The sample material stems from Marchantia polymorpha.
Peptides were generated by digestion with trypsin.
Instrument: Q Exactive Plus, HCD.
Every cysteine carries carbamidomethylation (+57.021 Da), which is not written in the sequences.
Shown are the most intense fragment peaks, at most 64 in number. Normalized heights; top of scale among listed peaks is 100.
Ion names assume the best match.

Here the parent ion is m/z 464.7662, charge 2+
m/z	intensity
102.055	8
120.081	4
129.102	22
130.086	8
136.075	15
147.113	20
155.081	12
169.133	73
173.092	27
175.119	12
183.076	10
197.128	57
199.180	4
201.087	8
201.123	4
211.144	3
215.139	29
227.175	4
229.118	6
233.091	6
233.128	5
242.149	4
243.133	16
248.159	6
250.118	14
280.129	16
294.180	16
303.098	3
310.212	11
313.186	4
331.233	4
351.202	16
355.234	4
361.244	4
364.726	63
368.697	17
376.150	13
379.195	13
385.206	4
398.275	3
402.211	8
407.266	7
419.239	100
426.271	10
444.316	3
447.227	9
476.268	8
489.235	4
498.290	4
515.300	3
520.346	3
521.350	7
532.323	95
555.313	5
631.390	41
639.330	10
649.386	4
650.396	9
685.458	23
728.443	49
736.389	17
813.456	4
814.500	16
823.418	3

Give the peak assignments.
m/z 102.06: a1
m/z 120.08: imm(F)
m/z 169.13: int PV-CO
m/z 173.09: a2
m/z 175.12: y1
m/z 183.08: b2-H2O
m/z 197.13: int PV
m/z 201.09: b2
m/z 211.14: int LP
m/z 280.13: b3-H2O
m/z 310.21: int PVL
m/z 364.73: y6²⁺
m/z 379.20: b4-H2O
m/z 402.21: y3-NH3
m/z 407.27: int PVLP
m/z 419.24: y3
m/z 515.30: y4-NH3
m/z 532.32: y4
m/z 631.39: y5
m/z 728.44: y6

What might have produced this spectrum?
EAPVLPFR, 99%

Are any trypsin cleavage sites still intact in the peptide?
Zero missed sites.

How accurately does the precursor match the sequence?
The m/z calculates to 464.7662, so the error is 0.0 ppm.

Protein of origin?
2-C-methyl-D-erythritol 2,4-cyclodiphosphate synthase (AXG93_4019s1140, A0A176WMG4), residues 92 to 99.

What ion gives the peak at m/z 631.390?
At m/z 631.390: y5, corresponding to the last 5 residues (VLPFR), charge 1+.